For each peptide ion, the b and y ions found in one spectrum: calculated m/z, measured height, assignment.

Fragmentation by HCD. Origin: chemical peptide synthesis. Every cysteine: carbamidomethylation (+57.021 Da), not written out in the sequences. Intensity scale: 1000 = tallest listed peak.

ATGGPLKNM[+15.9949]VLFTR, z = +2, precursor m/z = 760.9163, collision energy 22
175.119: 364 y1
276.167: 89 y2
423.235: 244 y3
497.272: 128 b6
536.319: 88 y4
617.852: 665 y10(2+)
625.367: 337 b7
646.363: 270 y11(2+)
674.874: 1000 y12(2+)
725.398: 96 y13(2+)
739.410: 347 b8
896.466: 669 y7
1024.561: 208 y8

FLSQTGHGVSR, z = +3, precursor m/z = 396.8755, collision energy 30
175.119: 200 y1
261.160: 120 b2
262.151: 92 y2
278.154: 271 y5(2+)
306.664: 139 y6(2+)
348.192: 64 b3
357.188: 313 y7(2+)
361.219: 53 y3
418.241: 449 y4
421.217: 76 y8(2+)
464.733: 1000 y9(2+)
521.275: 189 y10(2+)
555.300: 246 y5
612.321: 562 y6
713.369: 843 y7

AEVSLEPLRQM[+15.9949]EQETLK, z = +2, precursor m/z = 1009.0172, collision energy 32
147.113: 697 y1
201.087: 1000 b2
260.197: 585 y2
300.155: 412 b3
361.245: 627 y3
387.187: 375 b4
490.287: 234 y4
500.271: 157 b5
618.346: 152 y5
629.314: 229 b6
694.864: 225 y11(2+)
700.348: 21 b12(2+)
726.367: 24 b7
747.388: 135 y6
759.385: 59 y12(2+)
764.377: 48 b13(2+)
815.927: 30 y13(2+)
828.898: 34 b14(2+)
859.443: 88 y14(2+)
879.422: 59 b15(2+)
894.424: 36 y7
908.977: 177 y15(2+)
973.499: 22 y16(2+)
995.552: 179 b9
1022.482: 25 y8
1123.611: 106 b10
1270.646: 75 b11
1388.720: 263 y11
1399.689: 110 b12
1517.763: 86 y12
1527.747: 68 b13
1630.847: 28 y13
1656.790: 86 b14
1717.879: 44 y14
1757.837: 56 b15
1870.922: 28 b16

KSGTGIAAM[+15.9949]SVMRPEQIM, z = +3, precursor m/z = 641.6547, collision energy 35
150.058: 1000 y1
263.142: 226 y2
544.309: 197 b6
575.783: 210 b12(2+)
615.346: 365 b7
653.834: 249 b13(2+)
686.383: 539 b8
766.882: 416 b15(2+)
775.380: 191 y14(2+)
830.911: 434 b16(2+)
887.453: 217 b17(2+)
904.438: 224 y7
1090.538: 158 y9

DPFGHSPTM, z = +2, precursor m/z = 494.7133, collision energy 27
150.058: 1000 y1
213.087: 343 b2
251.106: 235 y2
321.138: 24 b6(2+)
348.159: 260 y3
360.155: 135 b3
369.664: 148 b7(2+)
388.673: 163 y7(2+)
417.177: 52 b4
420.188: 466 b8(2+)
435.191: 153 y4
437.200: 641 y8(2+)
554.236: 162 b5
572.250: 65 y5
629.271: 314 y6
641.268: 381 b6
738.321: 56 b7
776.340: 454 y7
839.368: 559 b8
873.392: 15 y8